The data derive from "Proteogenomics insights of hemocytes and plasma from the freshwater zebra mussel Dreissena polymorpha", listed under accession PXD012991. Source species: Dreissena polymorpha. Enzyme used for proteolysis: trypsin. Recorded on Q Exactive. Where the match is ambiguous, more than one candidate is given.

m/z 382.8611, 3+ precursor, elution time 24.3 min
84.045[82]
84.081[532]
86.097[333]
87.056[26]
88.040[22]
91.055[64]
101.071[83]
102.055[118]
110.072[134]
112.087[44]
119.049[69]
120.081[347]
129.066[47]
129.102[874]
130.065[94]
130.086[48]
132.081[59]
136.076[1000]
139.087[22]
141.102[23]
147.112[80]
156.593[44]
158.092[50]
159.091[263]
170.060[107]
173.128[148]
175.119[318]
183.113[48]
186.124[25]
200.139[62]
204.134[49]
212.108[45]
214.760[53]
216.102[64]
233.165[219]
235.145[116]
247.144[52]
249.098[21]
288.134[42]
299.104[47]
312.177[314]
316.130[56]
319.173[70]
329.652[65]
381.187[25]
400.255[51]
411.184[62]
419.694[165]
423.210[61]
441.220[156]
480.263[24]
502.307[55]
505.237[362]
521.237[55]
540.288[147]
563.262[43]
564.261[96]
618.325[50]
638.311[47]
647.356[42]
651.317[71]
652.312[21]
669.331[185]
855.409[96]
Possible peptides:
- YKWEVEHR	99%
Modified residues: none
Theoretical neutral mass: 1145.5618 Da
Mass error: -0.3 ppm
Protein match: Class II aldolase/adducin N-terminal domain-containing protein (DPMN_165753, A0A9D4ITJ5)
Organism: Dreissena polymorpha
Neutral mass: 1145.561 Da
Fragment assignments:
84.045  immonium E-H2O
84.081  immonium K-NH3
102.055  immonium E
110.072  immonium H
112.087  immonium R-NH3
136.076  immonium Y
156.593  y(2) 2+
158.092  y(1)-NH3
159.091  immonium W
175.119  y(1)
212.108  y(3)-H2O 2+
312.177  y(2)
419.694  y(6)-NH3 2+
423.210  y(3)-H2O
441.220  y(3)
540.288  y(4)
651.317  y(5)-H2O
669.331  y(5)
855.409  y(6)